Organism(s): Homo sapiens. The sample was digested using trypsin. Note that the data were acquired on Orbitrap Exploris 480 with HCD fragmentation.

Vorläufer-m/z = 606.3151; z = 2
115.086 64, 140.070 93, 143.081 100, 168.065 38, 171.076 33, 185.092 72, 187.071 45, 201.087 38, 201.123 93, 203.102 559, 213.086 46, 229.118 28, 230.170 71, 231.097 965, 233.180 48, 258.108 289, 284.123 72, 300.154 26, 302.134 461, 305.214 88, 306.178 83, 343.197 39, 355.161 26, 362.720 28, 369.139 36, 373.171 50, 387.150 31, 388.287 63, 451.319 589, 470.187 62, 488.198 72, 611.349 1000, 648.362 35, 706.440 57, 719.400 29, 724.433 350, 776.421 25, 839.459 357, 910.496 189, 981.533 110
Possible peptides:
* TEAADLC(+57.02)K(+304.21), probability 99%
Modified residues: carbamidomethylation on C7 and a TMTpro tag on K8; Molecular formula: C44[13C]7H87N11[15N]2O18S; Calculated monoisotopic mass: 1210.6188 Da; Bonds covered: 6 of 7; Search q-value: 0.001
Peak labels: 115.086 (int. AA-CO), 143.081 (int. AA), 187.071 (int. AD), 201.087 (int. EA), 201.123 (int. DL-CO), 203.102 (a2), 213.086 (b2-H2O), 229.118 (int. DL), 231.097 (b2), 258.108 (int. AAD), 284.123 (b3-H2O), 300.154 (int. ADL), 302.134 (b3), 305.214 (cleaved tag), 355.161 (b4-H2O), 373.171 (b4), 387.150 (int. EAAD), 451.319 (y1), 470.187 (b5-H2O), 488.198 (b5), 611.349 (y2), 724.433 (y3), 839.459 (y4), 910.496 (y5), 981.533 (y6)